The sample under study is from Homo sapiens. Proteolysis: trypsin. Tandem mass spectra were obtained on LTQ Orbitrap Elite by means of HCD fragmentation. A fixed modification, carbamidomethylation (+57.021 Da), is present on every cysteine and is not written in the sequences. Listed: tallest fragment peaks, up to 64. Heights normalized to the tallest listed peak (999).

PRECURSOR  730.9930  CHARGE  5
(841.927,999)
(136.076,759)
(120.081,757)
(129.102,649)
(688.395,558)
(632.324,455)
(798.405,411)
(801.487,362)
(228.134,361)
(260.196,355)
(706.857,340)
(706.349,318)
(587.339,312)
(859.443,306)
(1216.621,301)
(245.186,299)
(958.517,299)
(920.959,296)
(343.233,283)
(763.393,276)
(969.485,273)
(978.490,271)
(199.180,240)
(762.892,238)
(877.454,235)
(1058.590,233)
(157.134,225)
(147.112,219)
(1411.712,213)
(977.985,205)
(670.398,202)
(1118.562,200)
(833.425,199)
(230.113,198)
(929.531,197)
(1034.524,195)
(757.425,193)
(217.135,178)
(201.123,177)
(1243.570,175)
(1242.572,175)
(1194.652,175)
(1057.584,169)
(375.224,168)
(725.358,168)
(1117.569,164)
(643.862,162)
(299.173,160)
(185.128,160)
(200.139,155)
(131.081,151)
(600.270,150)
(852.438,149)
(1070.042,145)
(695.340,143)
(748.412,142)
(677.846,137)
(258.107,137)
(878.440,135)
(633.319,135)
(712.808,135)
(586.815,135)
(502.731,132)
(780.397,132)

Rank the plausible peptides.
KLTPFTIQENLNLALNSASAIGCHVVNIGAEDLK - very high

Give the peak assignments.
- 147.112: y1
- 260.196: y2
- 375.224: y3
- 632.324: y6
- 859.443: y8
- 958.517: y9
- 1057.584: y10
- 1194.652: y11
- 677.846: y12(2+)
- 1411.712: y13
- 706.349: y13(2+)
- 762.892: y14(2+)
- 798.405: y15(2+)
- 841.927: y16(2+)
- 877.454: y17(2+)
- 920.959: y18(2+)
- 977.985: y19(2+)
- 1034.524: y20(2+)
- 1070.042: y21(2+)
- 343.233: b3
- 688.395: b6
- 801.487: b7
- 929.531: b8
- 1058.590: b9
- 586.815: b10(2+)
- 129.102: y1-H2O
- 833.425: y16-NH3(2+)
- 969.485: y19-NH3(2+)
- 1117.569: y22-H2O(2+)
- 670.398: b6-H2O
- 748.412: b13-NH3(2+)
- 157.134: internal-LA-CO
- 185.128: internal-LA
- 200.139: internal-NL-CO
- 228.134: internal-NL
- 230.113: internal-ASA
- 258.107: internal-QE
- 120.081: imm(F)
- 706.857: y13(2+) M+1
- 763.393: y14(2+) M+1
- 978.490: y19(2+) M+1

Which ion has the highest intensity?
m/z 841.927 is y16(2+): the last 16 residues (SAIGCHVVNIGAEDLK), charge 2+.

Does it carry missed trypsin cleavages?
1 altogether: after K1.

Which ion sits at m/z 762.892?
The ion at m/z 762.892 is y14(2+), corresponding to the last 14 residues (IGCHVVNIGAEDLK), charge 2+.

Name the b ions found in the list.
b3, b6, b7, b8, b9 and b10.